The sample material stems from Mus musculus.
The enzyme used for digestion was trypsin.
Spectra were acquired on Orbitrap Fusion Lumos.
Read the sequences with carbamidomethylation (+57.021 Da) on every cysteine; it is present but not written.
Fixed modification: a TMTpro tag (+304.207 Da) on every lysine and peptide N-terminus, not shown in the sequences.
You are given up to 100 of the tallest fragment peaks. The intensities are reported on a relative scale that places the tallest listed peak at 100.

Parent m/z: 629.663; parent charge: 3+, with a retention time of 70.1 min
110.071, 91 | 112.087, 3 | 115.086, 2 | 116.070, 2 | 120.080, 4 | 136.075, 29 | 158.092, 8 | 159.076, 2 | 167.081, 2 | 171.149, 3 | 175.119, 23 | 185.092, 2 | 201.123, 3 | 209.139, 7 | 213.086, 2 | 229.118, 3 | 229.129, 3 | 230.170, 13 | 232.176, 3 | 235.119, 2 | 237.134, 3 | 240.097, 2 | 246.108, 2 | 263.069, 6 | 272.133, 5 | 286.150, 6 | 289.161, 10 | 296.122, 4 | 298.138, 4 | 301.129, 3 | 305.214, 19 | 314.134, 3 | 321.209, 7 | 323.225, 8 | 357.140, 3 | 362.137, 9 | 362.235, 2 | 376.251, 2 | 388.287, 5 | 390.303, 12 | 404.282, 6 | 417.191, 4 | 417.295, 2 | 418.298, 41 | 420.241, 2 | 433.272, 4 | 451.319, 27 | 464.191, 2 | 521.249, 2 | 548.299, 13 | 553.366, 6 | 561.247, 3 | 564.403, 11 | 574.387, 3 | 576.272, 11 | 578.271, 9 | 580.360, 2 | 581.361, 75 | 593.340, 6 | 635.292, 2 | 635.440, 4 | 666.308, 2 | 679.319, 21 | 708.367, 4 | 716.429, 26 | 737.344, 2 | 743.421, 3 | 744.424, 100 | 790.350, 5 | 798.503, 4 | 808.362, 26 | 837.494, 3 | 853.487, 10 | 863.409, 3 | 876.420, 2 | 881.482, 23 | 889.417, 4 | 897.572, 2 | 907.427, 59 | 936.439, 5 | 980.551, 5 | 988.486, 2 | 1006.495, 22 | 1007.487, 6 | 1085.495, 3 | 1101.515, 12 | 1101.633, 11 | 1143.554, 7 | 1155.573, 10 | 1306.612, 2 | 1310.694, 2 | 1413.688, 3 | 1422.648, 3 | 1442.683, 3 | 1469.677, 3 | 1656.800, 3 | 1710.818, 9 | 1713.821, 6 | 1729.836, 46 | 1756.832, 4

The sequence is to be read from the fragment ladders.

Neutral precursor mass: 1885.967 Da, from m/z 629.663 at charge 3+.

Reading from the C-terminal end, the y series starts at water plus a proton (19.018):
y1 175.119: +156.101 = R
y(n) 521.249: +346.130 = a gap that this step does not resolve
y(n) 578.271: +57.022 = G
y(n) 679.319: +101.048 = T
y(n) 808.362: +129.043 = E
y(n) 907.427: +99.065 = V
y(n) 1006.495: +99.068 = V
y(n) 1143.554: +137.059 = H
y(n) 1306.612: +163.058 = Y
y(n) 1469.677: +163.065 = Y
Spacing between the final y ion and MH+: 417.30 = L/I with the terminal +304.21

b series (read from the N-terminus; start 1.007, a proton):
b1 418.298: +417.291 = L/I with the terminal +304.21
b2 581.361: +163.063 = Y
b3 744.424: +163.063 = Y
b4 881.482: +137.058 = H
b5 980.551: +99.069 = V

What the steps support is LYYHVVETG<gap 346.130>R; they leave the rest open. Read L as L or I.

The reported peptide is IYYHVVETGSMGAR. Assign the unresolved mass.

Gap 346.130 -> SMGA (346.131)
Total: 1885.968 Da calculated, 1885.967 Da from the precursor.

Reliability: 99%
Fragment assignments: 110.07 is immonium H; 112.09 is immonium R-NH3; 136.08 is immonium Y; 158.09 is y1-NH3; 159.08 is int TG; 175.12 is y1; 201.12 is int VE-CO; 209.14 is int HV-CO; 229.12 is int VE; 229.13 is y2-NH3; 237.13 is int HV; 246.11 is int TGS; 286.15 is y3-NH3; 301.13 is int YH; 305.21 is tag ion; 390.30 is a1; 417.19 is y4-NH3; 418.30 is b1; 464.19 is int YYH; 521.25 is y5; 553.37 is a2; 561.25 is y6-NH3; 578.27 is y6; 581.36 is b2; 679.32 is y7; 716.43 is a3; 744.42 is b3; 790.35 is y8-H2O; 808.36 is y8; 853.49 is a4; 881.48 is b4; 889.42 is y9-H2O; 907.43 is y9; 980.55 is b5; 988.49 is y10-H2O; 1006.50 is y10; 1143.55 is y11; 1306.61 is y12; 1469.68 is y13